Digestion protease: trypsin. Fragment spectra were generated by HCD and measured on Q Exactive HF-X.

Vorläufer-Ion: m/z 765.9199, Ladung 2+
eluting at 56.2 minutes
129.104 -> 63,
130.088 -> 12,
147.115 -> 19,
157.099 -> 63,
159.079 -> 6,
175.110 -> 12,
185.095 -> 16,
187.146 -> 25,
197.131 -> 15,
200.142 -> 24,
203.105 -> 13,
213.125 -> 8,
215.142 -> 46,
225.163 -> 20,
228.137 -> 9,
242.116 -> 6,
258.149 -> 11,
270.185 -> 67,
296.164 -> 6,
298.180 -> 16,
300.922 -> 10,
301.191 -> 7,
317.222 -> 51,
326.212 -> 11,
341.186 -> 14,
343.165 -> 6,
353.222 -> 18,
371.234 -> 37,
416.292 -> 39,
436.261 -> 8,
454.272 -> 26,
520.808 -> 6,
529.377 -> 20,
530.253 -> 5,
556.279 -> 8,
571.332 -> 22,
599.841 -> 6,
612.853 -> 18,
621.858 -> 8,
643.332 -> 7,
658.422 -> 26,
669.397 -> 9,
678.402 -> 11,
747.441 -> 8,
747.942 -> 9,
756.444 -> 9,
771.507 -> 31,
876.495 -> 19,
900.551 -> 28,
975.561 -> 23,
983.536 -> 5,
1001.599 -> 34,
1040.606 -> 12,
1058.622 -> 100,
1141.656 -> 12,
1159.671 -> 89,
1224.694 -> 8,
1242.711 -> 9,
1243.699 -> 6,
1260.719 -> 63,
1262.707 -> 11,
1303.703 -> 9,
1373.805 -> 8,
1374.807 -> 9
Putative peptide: NIDNVVGYIEIGPK
Match probability: 90%
PTMs: none
Precursor mass error: +10.6 ppm
Intensity explained: 15%
Cleavages seen: 6 of 13
Peak assignments: y1-H2O (129.104) | y1-NH3 (130.088) | y1 (147.115) | a2 (200.142) | b2 (228.137) | y3 (301.191) | b3 (343.165) | b5 (556.279) | y8 (876.495) | y9 (975.561) | y12 (1303.703)
Likely co-fragmented peptide: GVLTTGTEIEIVGLK, 2+, precursor 765.45. Ions: b2 (157.099) | b3 (270.185) | y3 (317.222) | b4 (371.234) | y4 (416.292) | y5 (529.377) | y6 (658.422) | y7 (771.507) | y8 (900.551) | y9 (1001.599) | y10 (1058.622) | y11 (1159.671) | y12 (1260.719) | y13 (1373.805)